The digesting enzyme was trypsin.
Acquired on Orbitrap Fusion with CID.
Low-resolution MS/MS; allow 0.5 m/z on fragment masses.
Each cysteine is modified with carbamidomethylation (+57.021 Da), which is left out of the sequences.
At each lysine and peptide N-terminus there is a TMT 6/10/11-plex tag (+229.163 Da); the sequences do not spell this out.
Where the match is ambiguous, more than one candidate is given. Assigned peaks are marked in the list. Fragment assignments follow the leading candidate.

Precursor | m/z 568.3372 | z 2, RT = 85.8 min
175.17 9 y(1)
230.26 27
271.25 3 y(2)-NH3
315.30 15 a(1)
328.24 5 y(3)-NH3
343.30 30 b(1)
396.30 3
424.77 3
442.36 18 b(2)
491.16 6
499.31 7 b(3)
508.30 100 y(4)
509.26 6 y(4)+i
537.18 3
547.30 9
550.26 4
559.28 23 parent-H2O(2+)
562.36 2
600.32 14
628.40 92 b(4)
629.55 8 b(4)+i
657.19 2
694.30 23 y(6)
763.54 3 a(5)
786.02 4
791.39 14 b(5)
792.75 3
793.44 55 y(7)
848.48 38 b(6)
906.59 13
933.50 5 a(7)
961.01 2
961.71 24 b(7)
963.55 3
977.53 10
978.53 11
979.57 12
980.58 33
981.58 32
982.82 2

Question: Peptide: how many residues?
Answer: The peptide has 8 residues.

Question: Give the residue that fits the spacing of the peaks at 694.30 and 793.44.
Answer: The match is valine (V): gap 99.14, residue mass 99.07.

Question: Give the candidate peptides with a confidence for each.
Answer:
1) IVGEYGLR (confidence 0.99)

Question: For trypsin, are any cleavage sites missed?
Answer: None were missed.